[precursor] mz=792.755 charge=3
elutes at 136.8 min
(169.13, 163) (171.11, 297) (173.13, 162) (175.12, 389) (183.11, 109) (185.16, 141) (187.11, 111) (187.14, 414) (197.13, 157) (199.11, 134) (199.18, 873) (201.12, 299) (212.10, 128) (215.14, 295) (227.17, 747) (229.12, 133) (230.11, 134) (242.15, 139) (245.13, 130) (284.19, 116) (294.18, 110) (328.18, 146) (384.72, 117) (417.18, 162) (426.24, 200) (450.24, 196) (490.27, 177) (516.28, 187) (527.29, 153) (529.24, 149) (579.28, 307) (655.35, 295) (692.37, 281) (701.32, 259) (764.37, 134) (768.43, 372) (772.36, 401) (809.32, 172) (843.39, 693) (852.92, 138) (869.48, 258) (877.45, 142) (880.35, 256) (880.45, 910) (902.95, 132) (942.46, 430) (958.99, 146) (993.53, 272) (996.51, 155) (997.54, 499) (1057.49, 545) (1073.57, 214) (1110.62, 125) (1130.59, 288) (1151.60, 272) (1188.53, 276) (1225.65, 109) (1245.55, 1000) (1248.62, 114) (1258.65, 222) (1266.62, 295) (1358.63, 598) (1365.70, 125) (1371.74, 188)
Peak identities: 880.45 is y7; 997.54 is b8; 175.12 is y1; 768.43 is b6; 579.28 is y4; 1266.62 is y11; 655.35 is b5; 692.37 is y5; 993.53 is y8; 1151.60 is y10; 869.48 is b7; 426.24 is b7-H2O^2+; 450.24 is y3; 490.27 is b8-H2O^2+; 527.29 is b4; 328.18 is b5^2+; 1110.62 is b9; 1365.70 is b12-H2O; 384.72 is b6^2+; 1248.62 is y11-H2O; 1225.65 is b10
ID: RLEQQLTQIDGTLSTIEFQR
Confidence: firm, 99%
Mods: none
Elemental formula: C102H170N30O35
Backbone bonds with an ion: 13 of 19
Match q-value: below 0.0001
Species: Sparus aurata

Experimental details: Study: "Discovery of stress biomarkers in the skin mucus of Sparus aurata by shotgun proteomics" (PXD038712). Sample organism: Sparus aurata. Gilthead seabream were exposed to mild and more intense levels of different stressors (overcrowding, repeated net-handling, hypoxia) in triplicate tanks, with four fish per tank sampled. Skin mucus proteomes were profiled by shotgun proteomics to find minimally invasive stress biomarkers and stress-related pathway changes. Sample details: material: skin mucus; treatment: hypoxia. The proteins underwent trypsin digestion. The instrument used was Q Exactive.